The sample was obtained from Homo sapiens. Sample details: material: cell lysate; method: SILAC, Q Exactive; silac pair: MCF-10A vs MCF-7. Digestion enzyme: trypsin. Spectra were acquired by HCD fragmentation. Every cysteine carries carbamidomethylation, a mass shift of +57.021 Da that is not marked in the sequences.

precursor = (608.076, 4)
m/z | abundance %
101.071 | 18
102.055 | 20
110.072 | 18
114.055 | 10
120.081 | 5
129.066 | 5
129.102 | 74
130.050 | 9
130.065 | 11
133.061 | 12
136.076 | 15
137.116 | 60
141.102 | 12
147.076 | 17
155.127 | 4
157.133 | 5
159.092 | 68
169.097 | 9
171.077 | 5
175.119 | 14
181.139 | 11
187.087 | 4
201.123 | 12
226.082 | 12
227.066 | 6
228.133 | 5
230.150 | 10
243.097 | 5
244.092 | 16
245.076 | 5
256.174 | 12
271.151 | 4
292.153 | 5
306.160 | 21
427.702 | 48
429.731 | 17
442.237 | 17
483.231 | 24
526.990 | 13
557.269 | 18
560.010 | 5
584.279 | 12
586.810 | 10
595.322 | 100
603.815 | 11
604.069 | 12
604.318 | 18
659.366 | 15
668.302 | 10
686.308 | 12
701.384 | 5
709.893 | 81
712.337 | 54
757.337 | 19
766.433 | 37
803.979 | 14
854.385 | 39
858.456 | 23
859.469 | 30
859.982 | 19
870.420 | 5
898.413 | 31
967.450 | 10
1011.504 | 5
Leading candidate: RNPDTQWITKPVHKHREMR, 0.99
Calculated monoisotopic mass: 2428.2658 Da
Explained intensity: 50%
Bond coverage: 10 of 18
Source protein: Large ribosomal subunit protein eL15 (RPL15, P61313)
Residues: 144-162
Observed mass: 2428.275 Da
Order taken from the database: R1-N2, P3-D4, P11-E17
Peak annotations: imm Q (101.071); imm E (102.055); imm H (110.072); imm W (159.092); y1 (175.119); TK internal (230.150); b2 (271.151); y2 (306.160); b4 (483.231); b5 (584.279); y9-NH3 2+ (586.810); y9 2+ (595.322); precursor-NH3 4+ (603.815); precursor-NH3 4+ M+1 (604.069); precursor-NH3 4+ M+2 (604.318); y10 2+ (659.366); y11-NH3 2+ (701.384); y11 2+ (709.893); b6 (712.337); y12 2+ (766.433); y13 2+ (859.469); a7 (870.420); b7 (898.413); b8 (1011.504)